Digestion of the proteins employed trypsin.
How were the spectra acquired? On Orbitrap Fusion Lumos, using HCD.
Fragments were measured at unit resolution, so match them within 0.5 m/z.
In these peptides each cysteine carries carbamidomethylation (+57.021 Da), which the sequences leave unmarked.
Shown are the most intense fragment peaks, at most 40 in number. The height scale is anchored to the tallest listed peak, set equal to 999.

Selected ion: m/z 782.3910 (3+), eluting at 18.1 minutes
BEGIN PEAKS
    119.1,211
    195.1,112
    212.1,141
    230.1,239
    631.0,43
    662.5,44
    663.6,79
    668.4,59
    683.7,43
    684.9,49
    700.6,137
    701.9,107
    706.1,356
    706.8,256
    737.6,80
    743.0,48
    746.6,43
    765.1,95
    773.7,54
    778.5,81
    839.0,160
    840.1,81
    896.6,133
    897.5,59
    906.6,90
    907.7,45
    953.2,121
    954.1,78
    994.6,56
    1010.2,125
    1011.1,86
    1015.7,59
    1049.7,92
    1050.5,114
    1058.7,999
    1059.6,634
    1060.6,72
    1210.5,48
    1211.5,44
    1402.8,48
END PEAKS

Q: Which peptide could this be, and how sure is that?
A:
1. TQPNLDNCPFHDQPHLKRK - 0.99

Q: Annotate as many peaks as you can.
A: 212.1 = b2-H2O | 230.1 = b2 | 663.6 = y5-H2O | 706.1 = y17^3 | 778.5 = y6 | 839.0 = y13^2 | 896.6 = y14^2 | 906.6 = y7 | 907.7 = y7 13C | 953.2 = y15^2 | 1010.2 = y16^2 | 1049.7 = y17-H2O^2 | 1058.7 = y17^2 | 1402.8 = y11